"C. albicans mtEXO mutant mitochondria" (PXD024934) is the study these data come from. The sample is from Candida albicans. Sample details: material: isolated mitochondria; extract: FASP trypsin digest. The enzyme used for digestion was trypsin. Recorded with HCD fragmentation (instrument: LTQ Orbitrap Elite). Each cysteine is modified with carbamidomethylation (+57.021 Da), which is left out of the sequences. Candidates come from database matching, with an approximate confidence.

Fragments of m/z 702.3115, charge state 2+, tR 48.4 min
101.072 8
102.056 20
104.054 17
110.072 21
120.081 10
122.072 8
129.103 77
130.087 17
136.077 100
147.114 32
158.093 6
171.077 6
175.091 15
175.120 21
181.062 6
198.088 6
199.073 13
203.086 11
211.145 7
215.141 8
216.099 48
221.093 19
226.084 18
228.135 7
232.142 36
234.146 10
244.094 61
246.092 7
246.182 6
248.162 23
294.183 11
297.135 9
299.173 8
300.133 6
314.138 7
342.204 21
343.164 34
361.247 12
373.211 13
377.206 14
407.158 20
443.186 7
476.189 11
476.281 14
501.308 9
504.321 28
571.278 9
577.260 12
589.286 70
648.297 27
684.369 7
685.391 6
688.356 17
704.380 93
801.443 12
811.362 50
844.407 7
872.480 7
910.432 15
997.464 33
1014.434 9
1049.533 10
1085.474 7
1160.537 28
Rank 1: NEYSVYATEDGR, 99%
Mods: none
Mass error: +6.0 ppm
Intensity explained: 38%
Cleavages seen: 8 of 11
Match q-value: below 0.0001
Species: Candida albicans
Measured neutral mass: 1402.608 Da
Fragment assignments:
- imm(Y), 136.077
- b2, 244.094
- y7, 811.362
- a2, 216.099
- y2, 232.142
- y9, 997.464
- y10, 1160.537
- y6, 648.297
- y1, 175.120
- b3, 407.158
- imm(E), 102.056
- b2-H2O, 226.084
- y8, 910.432
- y5, 577.260
- y1-NH3, 158.093